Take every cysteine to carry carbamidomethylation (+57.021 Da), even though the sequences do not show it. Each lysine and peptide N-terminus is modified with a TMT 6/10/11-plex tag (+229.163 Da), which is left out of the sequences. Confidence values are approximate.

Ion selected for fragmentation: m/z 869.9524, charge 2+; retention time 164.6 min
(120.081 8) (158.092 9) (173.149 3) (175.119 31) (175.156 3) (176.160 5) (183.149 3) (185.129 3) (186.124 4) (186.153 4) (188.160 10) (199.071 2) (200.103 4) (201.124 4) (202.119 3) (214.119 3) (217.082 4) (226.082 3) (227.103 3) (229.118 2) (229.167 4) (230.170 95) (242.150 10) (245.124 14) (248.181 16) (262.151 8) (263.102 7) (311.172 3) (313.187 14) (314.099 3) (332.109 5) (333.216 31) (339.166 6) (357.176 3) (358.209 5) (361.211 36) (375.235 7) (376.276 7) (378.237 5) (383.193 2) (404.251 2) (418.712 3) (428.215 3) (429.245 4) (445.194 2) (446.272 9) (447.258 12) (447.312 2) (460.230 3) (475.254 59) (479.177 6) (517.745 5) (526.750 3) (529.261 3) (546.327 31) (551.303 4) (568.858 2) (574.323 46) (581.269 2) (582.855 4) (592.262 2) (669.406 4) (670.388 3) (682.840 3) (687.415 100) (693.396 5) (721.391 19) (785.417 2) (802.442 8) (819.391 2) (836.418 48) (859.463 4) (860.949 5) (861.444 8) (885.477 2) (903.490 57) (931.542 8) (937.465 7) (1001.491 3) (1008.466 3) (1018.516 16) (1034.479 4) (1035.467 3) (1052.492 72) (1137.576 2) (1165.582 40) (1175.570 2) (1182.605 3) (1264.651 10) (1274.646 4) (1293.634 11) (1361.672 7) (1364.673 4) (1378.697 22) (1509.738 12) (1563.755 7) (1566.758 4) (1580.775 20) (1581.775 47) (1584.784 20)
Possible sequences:
  MNVFDTDLQALSR, probability 0.99
PTMs: only the fixed ones; Calculated monoisotopic mass: 1737.8923 Da; Error: -1.2 ppm; Intensity explained: 79%; Backbone bonds with an ion: 12 of 12; Protein: Sarcoplasmic/endoplasmic reticulum calcium ATPase 3 (ATP2A3, Q93084); Residues: 452-464; Protein's organism: Homo sapiens; Residues whose order the peaks leave open: none
Ions assigned: 175.119 is y1+ | 262.151 is y2+ | 375.235 is y3+ | 446.272 is y4+ | 687.415 is y6+ | 802.442 is y7+ | 903.490 is y8+ | 1018.516 is y9+ | 1264.651 is y11+ | 1378.697 is y12+ | 361.211 is b1+ | 475.254 is b2+ | 574.323 is b3+ | 721.391 is b4+ | 836.418 is b5+ | 937.465 is b6+ | 1052.492 is b7+ | 1165.582 is b8+ | 1293.634 is b9+ | 1364.673 is b10+ | 158.092 is y1-NH3+ | 245.124 is y2-NH3+ | 358.209 is y3-NH3+ | 429.245 is y4-NH3+ | 669.406 is y6-H2O+ | 670.388 is y6-NH3+ | 785.417 is y7-NH3+ | 885.477 is y8-H2O+ | 1001.491 is y9-NH3+ | 1361.672 is y12-NH3+ | 819.391 is b5-NH3+ | 1034.479 is b7-H2O+ | 1035.467 is b7-NH3+ | 333.216 is a1+ | 447.258 is a2+ | 546.327 is a3+ | 693.396 is a4+ | 1137.576 is a8+ | 860.949 is prec-H2O++ | 861.444 is prec-NH3++ | 185.129 is int. AL | 186.124 is int. NV-CO | 199.071 is int. DT-H2O | 200.103 is int. QA | 201.124 is int. LS | 214.119 is int. NV | 217.082 is int. DT | 229.118 is int. DL | 242.150 is int. LQ | 263.102 is int. FD | 313.187 is int. LQA | 314.099 is int. DTD-H2O | 332.109 is int. DTD | 357.176 is int. DLQ | 428.215 is int. DLQA | 445.194 is int. DTDL | 479.177 is int. FDTD | 120.081 is F immonium | 230.170 is tag ion

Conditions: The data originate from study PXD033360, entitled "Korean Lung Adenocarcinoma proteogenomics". Organism(s): Homo sapiens. Sample conditions: material: lung tissue; clinical group: never-smoker lung adenocarcinoma without EGFR or ALK alteration; extract: tryptic peptides, high-pH reversed-phase fraction, global proteome; fraction: 4. The proteins underwent trypsin digestion. Instrument and fragmentation method: Q Exactive, HCD.